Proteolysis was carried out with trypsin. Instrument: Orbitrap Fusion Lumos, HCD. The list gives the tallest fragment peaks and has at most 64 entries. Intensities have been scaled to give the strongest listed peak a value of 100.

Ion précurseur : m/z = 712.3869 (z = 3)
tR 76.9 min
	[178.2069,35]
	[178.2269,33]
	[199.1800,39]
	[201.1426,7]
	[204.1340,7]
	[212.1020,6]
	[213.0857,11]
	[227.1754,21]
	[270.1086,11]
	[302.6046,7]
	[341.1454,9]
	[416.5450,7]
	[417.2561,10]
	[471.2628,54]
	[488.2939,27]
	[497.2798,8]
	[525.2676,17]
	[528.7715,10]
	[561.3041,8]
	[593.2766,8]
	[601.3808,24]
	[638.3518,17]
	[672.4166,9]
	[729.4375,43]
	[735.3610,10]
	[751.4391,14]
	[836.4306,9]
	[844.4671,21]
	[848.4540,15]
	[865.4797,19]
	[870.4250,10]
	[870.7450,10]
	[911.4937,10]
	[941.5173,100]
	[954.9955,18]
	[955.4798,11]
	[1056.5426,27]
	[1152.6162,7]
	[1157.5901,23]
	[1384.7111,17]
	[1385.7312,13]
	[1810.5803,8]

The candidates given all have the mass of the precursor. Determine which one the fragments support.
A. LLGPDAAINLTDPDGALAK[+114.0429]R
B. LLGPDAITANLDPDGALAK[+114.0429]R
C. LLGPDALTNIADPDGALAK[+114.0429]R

Selected: A, LLGPDAAINLTDPDGALAK[+114.0429]R. b and y ions with a match: 17 for A, 12 for B and 12 for C.

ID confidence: 99%
Ions assigned:
a2	199.1800
int. PD	213.0857
b2	227.1754
int. GPD	270.1086
int. GPDA	341.1454
y2	417.2561
y8^2+	471.2628
y3	488.2939
int. PDGALA	525.2676
y9^2+	528.7715
y4	601.3808
b7	638.3518
y5	672.4166
y6	729.4375
b8	751.4391
y7	844.4671
b9-NH3	848.4540
b9	865.4797
y8	941.5173
y18^2+	954.9955
y9	1056.5426
y10	1157.5901
y12	1384.7111